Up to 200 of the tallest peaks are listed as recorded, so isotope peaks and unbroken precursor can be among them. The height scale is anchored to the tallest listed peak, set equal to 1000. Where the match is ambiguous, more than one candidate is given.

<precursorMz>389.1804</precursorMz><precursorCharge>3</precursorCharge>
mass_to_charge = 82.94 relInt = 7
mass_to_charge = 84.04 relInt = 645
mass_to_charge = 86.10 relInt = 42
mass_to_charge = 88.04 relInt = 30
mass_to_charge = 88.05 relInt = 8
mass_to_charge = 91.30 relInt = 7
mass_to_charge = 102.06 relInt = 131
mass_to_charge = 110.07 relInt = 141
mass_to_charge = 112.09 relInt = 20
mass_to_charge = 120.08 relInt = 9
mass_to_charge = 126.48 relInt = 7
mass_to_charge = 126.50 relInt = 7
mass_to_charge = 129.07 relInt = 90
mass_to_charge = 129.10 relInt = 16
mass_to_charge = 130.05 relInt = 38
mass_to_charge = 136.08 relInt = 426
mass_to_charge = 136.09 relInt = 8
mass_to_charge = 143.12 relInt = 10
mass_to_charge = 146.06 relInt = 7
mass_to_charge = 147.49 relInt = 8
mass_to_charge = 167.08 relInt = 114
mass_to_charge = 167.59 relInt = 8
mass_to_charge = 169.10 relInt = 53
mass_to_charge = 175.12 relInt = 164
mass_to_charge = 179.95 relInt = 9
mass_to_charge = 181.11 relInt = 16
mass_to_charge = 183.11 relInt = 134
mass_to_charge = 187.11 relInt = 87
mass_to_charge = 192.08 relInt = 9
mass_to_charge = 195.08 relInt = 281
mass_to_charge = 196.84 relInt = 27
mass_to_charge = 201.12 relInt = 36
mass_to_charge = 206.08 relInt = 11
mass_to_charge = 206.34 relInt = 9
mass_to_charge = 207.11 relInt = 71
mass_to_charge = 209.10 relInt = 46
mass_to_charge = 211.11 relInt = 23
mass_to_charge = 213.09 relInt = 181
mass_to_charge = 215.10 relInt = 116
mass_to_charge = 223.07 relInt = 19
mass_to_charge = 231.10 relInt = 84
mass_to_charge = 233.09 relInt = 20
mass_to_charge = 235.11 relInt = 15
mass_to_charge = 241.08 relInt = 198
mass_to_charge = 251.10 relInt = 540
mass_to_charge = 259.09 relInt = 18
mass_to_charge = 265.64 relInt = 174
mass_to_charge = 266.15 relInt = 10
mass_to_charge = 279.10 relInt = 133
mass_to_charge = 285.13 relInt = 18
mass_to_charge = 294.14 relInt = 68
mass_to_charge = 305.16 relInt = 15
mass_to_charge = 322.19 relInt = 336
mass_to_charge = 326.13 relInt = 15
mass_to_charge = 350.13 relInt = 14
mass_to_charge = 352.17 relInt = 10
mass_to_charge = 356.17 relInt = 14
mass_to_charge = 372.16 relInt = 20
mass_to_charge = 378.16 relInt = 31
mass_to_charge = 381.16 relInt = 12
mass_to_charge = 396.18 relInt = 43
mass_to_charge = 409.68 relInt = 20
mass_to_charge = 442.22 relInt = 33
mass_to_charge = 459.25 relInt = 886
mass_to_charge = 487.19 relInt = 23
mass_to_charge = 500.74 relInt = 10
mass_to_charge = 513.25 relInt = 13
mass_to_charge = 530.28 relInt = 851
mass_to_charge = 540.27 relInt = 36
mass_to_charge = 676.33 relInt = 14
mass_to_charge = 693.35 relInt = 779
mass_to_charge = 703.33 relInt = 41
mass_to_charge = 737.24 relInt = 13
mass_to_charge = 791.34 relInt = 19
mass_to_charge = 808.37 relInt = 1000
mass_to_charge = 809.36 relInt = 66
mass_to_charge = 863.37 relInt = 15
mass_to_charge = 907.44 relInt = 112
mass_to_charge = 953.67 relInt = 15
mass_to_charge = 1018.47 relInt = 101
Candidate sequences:
#1 EEVDYAHFR | 0.99
PTMs: none
Calculated mass: 1164.5200 Da
Matched intensity: 83%
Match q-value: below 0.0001
Precursor neutral mass: 1164.519 Da
Peaks accounted for:
84.04,immonium E-H2O
88.04,immonium D
102.06,a1
110.07,immonium H
112.09,immonium R-NH3
120.08,immonium F
136.08,immonium Y
175.12,y1
181.11,internal AH-CO
187.11,internal VD-CO
207.11,internal YA-CO
209.10,internal AH
215.10,internal VD
231.10,a2
235.11,internal YA
241.08,b2-H2O
251.10,internal DY-CO
259.09,b2
265.64,y4++
266.15,y4++ isotope
279.10,internal DY
285.13,internal HF
305.16,y2-NH3
322.19,y2
350.13,internal DYA
356.17,internal AHF
372.16,internal YAH
378.16,internal VDY
396.18,y6-NH3++
442.22,y3-NH3
459.25,y3
487.19,internal DYAH
513.25,y4-NH3
530.28,y4
676.33,y5-NH3
693.35,y5
791.34,y6-NH3
808.37,y6
907.44,y7
1018.47,y8-H2O

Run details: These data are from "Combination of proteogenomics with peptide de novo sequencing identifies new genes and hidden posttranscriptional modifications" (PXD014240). Biological source: Sordaria macrospora. Experimental condition: strain: R19027 (wild type); genotype: wild type; genome: PRJNA391581; material: mycelium; time: 7 days; medium: BMM liquid medium; method: trypsin digestion, pH 8. enzyme=trypsin.